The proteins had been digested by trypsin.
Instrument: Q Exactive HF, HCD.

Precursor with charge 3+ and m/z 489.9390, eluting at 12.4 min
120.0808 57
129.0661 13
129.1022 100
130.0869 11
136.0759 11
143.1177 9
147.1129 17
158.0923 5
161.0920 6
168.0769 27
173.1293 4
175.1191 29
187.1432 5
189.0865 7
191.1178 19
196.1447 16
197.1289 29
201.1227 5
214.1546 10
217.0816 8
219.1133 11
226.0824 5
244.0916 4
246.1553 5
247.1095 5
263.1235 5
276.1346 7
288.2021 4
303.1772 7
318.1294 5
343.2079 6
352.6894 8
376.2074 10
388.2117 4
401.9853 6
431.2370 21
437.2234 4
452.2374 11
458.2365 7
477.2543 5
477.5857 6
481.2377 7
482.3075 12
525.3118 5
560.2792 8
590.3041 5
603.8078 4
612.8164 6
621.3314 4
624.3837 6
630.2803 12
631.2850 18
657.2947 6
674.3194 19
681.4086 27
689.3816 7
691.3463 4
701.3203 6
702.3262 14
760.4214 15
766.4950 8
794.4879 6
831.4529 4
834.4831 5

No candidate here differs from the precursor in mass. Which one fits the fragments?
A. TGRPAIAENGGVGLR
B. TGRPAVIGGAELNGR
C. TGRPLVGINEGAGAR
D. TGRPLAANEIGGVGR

C
The b and y ion matches total 3 for A, 2 for B, 11 for C and 3 for D.

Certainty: confident, 99%
Peaks accounted for:
mz,ion
158.0923,b3++
175.1191,y1
246.1553,y2
303.1772,y3
431.2370,y5
525.3118,b5
560.2792,y6
624.3837,b6
657.2947,y7-NH3
674.3194,y7
681.4086,b7
766.4950,a8
794.4879,b8